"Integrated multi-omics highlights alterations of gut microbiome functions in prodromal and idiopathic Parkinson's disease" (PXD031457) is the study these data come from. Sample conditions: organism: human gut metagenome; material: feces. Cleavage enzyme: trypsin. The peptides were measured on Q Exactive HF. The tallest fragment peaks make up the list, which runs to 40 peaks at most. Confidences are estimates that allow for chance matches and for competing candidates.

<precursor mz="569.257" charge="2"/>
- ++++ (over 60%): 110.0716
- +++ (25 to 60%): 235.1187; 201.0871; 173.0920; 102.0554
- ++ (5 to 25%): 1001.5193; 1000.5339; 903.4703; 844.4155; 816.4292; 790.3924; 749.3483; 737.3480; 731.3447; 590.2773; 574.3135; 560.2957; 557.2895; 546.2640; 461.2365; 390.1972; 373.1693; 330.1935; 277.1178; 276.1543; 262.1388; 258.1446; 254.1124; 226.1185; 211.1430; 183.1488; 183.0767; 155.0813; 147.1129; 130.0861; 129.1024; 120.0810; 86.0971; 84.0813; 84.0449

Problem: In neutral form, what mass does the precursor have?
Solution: From (m/z − 1.00728) × 2 we get 1136.499 Da.

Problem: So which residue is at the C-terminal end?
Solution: Residue: lysine (K).

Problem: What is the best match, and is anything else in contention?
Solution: EAAEFEAQDK
Confidence: 0.99

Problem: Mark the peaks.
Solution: 147.1129 = y1, 262.1388 = y2, 390.1972 = y3, 461.2365 = y4, 590.2773 = y5, 737.3480 = y6, 201.0871 = b2, 129.1024 = y1-H2O, 130.0861 = y1-NH3, 373.1693 = y3-NH3, 183.0767 = b2-H2O, 254.1124 = b3-H2O, 102.0554 = a1, 173.0920 = a2, 84.0449 = E-H2O immonium, 84.0813 = K-NH3 immonium, 120.0810 = F immonium